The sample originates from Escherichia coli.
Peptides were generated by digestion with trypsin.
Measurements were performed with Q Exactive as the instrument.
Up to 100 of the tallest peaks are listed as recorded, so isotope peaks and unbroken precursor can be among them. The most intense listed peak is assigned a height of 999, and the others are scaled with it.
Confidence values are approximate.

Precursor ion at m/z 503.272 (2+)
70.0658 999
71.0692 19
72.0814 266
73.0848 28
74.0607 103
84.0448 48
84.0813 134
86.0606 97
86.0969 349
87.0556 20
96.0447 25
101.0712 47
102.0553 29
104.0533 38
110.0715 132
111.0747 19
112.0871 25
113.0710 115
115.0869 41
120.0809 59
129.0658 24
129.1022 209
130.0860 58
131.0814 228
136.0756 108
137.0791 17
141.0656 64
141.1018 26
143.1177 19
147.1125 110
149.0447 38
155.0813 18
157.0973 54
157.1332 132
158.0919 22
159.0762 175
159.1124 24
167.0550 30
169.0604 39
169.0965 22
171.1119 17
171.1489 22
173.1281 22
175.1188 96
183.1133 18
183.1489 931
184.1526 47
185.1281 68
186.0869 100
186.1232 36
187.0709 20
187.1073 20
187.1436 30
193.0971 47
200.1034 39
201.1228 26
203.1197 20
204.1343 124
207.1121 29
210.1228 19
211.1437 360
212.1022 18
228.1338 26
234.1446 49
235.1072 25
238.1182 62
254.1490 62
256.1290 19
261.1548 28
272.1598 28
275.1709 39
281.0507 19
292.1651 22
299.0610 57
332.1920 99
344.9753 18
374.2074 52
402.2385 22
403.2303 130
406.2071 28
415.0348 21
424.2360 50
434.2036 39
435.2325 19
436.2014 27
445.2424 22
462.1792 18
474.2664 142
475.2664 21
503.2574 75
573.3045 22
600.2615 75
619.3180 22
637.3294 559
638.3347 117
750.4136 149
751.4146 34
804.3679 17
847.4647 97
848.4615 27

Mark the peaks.
y_1 147.11
y_2 204.13
y_3 275.17
y_4 332.19
y_5 403.23
y_6 474.27
y_7 637.33
y_8 750.41
y_9 847.46
y_9^2+ 424.24
b_2 159.08
b_3 256.13
y_1-H2O 129.10
y_1-NH3 130.09
y_2-H2O 186.12
y_2-NH3 187.11
b_2-H2O 141.07
b_3-H2O 238.12
a_2 131.08
a_3 228.13
AG-CO internal 101.07
AG internal 129.07
PI-CO internal 183.15
GAG internal 186.09
AAG internal 200.10
YA-CO internal 207.11
PI internal 211.14
YA internal 235.11
PIY internal 374.21
PIYA internal 445.24
PIYAAG internal 573.30
imm. P 70.07
imm. T 74.06
imm. K-NH3 84.08
imm. L/I 86.10
imm. Y 136.08
imm. P M+1 71.07
imm. Y M+1 137.08
PI-CO internal M+1 184.15
y_6 M+1 475.27
y_7 M+1 638.33
y_8 M+1 751.41
y_9 M+1 848.46

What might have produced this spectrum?
GTPIYAAGAGK
Confidence: near certain

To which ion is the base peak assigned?
m/z 70.0658: imm. P, the immonium ion of proline.